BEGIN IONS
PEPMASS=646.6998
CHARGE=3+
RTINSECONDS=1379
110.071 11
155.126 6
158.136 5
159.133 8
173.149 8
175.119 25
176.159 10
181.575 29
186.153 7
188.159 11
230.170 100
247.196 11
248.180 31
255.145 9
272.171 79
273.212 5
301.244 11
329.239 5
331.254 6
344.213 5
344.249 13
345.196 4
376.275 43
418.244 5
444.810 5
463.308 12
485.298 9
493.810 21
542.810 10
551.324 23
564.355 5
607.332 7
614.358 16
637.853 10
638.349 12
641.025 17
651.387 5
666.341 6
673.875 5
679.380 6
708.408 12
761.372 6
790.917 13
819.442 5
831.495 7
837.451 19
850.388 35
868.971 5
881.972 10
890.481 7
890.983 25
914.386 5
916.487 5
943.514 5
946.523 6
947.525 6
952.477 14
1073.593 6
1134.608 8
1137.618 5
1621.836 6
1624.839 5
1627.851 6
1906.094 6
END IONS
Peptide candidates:
1. (tmt)-RK(tmt)QDDEGSTSK(tmt) [confident, 99%]
PTMs: a TMT 6/10/11-plex tag on the N-terminus, a TMT 6/10/11-plex tag on K2 and a TMT 6/10/11-plex tag on K11 | Calculated mass: 1937.0787 Da | Precursor mass error: -0.6 ppm | Intensity explained: 36% | Bond coverage: 7 of 10 | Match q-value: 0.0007 | Protein match: X-ray repair cross-complementing protein 6 (Xrcc6, P23475) | Residues: 541-551 | Species: Mus musculus | Precursor neutral mass: 1937.078 Da
Identified fragments: 376.275 y1; 463.308 y2; 564.355 y3; 651.387 y4; 708.408 y5; 837.451 y6; 952.477 y7; 493.810 b4^2; 551.324 b5^2; 819.442 y6-18; 485.298 b4-17^2; 542.810 b5-17^2; 607.332 b6-17^2; 641.025 p-17^3; 230.170 cleaved tag

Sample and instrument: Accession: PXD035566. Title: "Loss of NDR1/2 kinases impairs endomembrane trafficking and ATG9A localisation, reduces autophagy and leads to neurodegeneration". The specimen is from Mus musculus. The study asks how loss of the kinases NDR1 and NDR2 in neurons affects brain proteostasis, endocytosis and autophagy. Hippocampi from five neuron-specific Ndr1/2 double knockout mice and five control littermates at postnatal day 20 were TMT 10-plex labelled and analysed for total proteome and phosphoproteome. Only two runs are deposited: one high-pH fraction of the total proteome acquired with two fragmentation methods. Digestion protease: trypsin. The instrument was Orbitrap Eclipse, and the fragmentation method was HCD.